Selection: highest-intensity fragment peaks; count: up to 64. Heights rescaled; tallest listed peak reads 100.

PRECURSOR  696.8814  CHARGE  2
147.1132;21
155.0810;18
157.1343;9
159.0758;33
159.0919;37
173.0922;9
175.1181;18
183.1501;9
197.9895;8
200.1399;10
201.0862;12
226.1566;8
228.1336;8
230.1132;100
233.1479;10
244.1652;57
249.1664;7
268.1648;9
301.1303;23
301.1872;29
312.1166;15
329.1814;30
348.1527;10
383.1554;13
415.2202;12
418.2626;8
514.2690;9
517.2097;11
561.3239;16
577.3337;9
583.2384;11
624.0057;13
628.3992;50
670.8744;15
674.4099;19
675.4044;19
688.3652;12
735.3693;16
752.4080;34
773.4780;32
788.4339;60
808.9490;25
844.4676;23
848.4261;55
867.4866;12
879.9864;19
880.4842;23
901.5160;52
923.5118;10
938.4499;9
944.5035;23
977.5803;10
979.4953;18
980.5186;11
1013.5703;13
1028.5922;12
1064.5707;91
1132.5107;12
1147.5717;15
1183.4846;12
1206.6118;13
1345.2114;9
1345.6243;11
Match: TGAVYLC[Carbamidomethyl]PLSALK - 99%
Modified residues: carbamidomethylation on C7 | Elemental formula: C63H105N15O18S | Theoretical neutral mass: 1391.7483 Da | Error: -0.0 ppm | Share of listed intensity explained: 37% | Bond coverage: 8 of 12 | From protein: Integrin alpha 3 (Itga3, A0A8C2MSN1) | Measured neutral mass: 1391.748 Da | Residues the ladder does not order: T1-G2, P8-L9, S10-L12
Fragment matches:
147.1132;21 "y1"
155.0810;18 "none"
157.1343;9 "none"
159.0758;33 "b2"
159.0919;37 "none"
173.0922;9 "none"
175.1181;18 "none"
183.1501;9 "none"
197.9895;8 "none"
200.1399;10 "none"
201.0862;12 "none"
226.1566;8 "none"
228.1336;8 "internal GAV"
230.1132;100 "b3"
233.1479;10 "none"
244.1652;57 "none"
249.1664;7 "none"
268.1648;9 "none"
301.1303;23 "none"
301.1872;29 "a4"
312.1166;15 "none"
329.1814;30 "b4"
348.1527;10 "none"
383.1554;13 "none"
415.2202;12 "none"
418.2626;8 "y4"
514.2690;9 "none"
517.2097;11 "none"
561.3239;16 "none"
577.3337;9 "none"
583.2384;11 "none"
624.0057;13 "none"
628.3992;50 "y6"
670.8744;15 "none"
674.4099;19 "none"
675.4044;19 "none"
688.3652;12 "precursor-NH3^2"
735.3693;16 "none"
752.4080;34 "none"
773.4780;32 "none"
788.4339;60 "y7"
808.9490;25 "none"
844.4676;23 "none"
848.4261;55 "none"
867.4866;12 "none"
879.9864;19 "none"
880.4842;23 "none"
901.5160;52 "y8"
923.5118;10 "none"
938.4499;9 "none"
944.5035;23 "none"
977.5803;10 "none"
979.4953;18 "none"
980.5186;11 "none"
1013.5703;13 "none"
1028.5922;12 "none"
1064.5707;91 "y9"
1132.5107;12 "none"
1147.5717;15 "none"
1183.4846;12 "none"
1206.6118;13 "none"
1345.2114;9 "none"
1345.6243;11 "none"

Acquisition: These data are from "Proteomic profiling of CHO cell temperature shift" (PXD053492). The origin of the sample is Cricetulus griseus. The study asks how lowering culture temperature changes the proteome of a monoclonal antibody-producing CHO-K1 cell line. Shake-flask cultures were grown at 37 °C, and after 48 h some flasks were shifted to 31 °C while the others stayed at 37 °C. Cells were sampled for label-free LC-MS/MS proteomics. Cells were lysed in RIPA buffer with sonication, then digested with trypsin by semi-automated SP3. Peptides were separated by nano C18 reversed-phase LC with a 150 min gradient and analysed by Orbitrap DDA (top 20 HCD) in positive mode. Experimental condition: strain: CHO-K1 (monoclonal antibody producing); material: cells; medium: SFM-II; treatment: 37 °C (no shift). Proteins were cut into peptides with trypsin. Spectra were acquired by HCD fragmentation; the instrument was Orbitrap Eclipse.